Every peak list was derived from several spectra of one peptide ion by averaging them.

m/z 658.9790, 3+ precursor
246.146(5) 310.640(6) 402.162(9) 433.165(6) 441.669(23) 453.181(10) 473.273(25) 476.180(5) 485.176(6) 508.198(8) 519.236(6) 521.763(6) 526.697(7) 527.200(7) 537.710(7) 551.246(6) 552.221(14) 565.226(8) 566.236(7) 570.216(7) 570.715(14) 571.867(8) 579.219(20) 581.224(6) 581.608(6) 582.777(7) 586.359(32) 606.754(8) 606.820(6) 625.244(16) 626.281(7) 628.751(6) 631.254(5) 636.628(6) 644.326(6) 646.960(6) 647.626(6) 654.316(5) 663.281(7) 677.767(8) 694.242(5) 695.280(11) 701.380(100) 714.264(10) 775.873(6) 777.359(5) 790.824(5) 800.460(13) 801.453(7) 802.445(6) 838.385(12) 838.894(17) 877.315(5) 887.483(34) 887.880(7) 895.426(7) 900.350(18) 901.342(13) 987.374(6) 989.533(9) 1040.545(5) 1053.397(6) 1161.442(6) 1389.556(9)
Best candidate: YTHYM[Oxidation]TSSTSVDINLAR
Confidence: 99%
Alternatives: none
Formula: C84H131N23O30S
Theoretical neutral mass: 1973.9153 Da
Matched intensity: 52%
Explained peaks:
701.380 → y6
887.483 → y8
586.359 → y5
473.273 → y4
441.669 → b7-H2O^2+
579.219 → b10-H2O^2+
900.350 → b7
800.460 → y7
901.342 → b7 isotope
695.280 → b12^2+
1389.556 → b12
402.162 → b3
565.226 → b4
801.453 → y7 isotope
802.445 → y7 2nd isotope
628.751 → b11-H2O^2+
485.176 → b8-H2O^2+
987.374 → b8
246.146 → y2
694.242 → b5-H2O

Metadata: The material is from Zea mays. Peptide fragmentation: CID.